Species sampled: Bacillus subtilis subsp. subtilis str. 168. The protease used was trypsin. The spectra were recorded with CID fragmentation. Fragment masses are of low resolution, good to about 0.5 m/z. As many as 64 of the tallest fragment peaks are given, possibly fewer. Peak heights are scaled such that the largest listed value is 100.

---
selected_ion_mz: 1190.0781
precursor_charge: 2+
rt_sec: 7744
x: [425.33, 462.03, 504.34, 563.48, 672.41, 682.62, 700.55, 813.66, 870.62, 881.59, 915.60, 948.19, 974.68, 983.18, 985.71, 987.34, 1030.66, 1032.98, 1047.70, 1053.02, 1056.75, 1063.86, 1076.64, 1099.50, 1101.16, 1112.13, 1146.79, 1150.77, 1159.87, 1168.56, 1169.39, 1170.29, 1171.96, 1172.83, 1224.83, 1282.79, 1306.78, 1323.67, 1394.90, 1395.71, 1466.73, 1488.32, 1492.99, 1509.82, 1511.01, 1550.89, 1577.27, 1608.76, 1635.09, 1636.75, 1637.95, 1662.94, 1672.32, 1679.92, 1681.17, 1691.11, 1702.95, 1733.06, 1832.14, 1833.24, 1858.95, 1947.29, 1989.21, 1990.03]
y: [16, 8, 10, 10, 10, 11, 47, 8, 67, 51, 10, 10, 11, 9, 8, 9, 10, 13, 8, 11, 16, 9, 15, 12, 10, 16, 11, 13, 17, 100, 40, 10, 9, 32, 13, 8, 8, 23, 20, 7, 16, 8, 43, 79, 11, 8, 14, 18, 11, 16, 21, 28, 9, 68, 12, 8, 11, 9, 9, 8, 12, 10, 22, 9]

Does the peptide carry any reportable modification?
Yes. Modification entry: carbamylation on the N-terminus and carbamidomethylation on C7.

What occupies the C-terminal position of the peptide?
K = lysine.

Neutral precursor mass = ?
It comes to 2378.142 Da, via (m/z − 1.00728) × 2.

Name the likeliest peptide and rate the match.
[+43.0058]-IASTSDC[+57.0215]RLFEADGLPVIDEK, probability 85%

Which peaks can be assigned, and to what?
- y4, 504.34
- y6, 700.55
- y7, 813.66
- y8, 870.62
- y9, 985.71
- y10, 1056.75
- y15^2, 881.59
- y19^2, 1076.64
- y20^2, 1112.13
- b9, 1047.70
- b11, 1323.67
- b12, 1394.90
- b13, 1509.82
- b15, 1679.92
- b18, 1989.21
- y6-18, 682.62
- b9-17, 1030.66
- b11-17, 1306.78
- b15-17, 1662.94
- b17-17 or y16-18, 1858.95
- b12 iso1, 1395.71
- b13 iso1, 1511.01
- b18 iso1, 1990.03

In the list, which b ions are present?
b9, b11, b12, b13, b15 and b18.

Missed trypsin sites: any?
1, after R8.

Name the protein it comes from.
Immunity protein YokJ (yokJ, O31997), residues 10 to 30.